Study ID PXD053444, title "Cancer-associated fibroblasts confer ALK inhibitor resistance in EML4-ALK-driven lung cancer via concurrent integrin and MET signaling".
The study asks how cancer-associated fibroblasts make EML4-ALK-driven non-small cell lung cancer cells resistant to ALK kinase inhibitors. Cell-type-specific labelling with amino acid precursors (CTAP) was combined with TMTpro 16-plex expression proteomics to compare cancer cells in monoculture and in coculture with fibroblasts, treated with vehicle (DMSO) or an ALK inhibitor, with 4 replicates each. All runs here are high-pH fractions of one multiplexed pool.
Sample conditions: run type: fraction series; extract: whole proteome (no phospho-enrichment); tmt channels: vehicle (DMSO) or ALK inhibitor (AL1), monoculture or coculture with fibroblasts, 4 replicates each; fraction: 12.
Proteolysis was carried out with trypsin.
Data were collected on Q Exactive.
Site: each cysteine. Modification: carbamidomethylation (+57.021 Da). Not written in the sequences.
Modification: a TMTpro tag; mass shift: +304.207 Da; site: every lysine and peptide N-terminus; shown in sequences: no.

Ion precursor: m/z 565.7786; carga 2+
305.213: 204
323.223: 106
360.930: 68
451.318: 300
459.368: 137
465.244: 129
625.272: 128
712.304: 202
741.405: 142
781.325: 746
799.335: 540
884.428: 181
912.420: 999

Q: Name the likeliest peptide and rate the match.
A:
1) CCSSLLS (98%)

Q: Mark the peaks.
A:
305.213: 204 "tag ion"
323.223: 106 "unassigned"
360.930: 68 "unassigned"
451.318: 300 "unassigned"
459.368: 137 "unassigned"
465.244: 129 "b1"
625.272: 128 "b2"
712.304: 202 "b3"
741.405: 142 "unassigned"
781.325: 746 "b4-18"
799.335: 540 "b4"
884.428: 181 "a5"
912.420: 999 "b5"

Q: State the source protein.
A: Vesicle transport protein SFT2A (SFT2D1, Q8WV19), residues 153 to 159.

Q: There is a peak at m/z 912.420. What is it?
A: At m/z 912.420: b5, corresponding to the first 5 residues (CCSSL), charge 1+.

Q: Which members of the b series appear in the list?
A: b1, b2, b3, b4 and b5.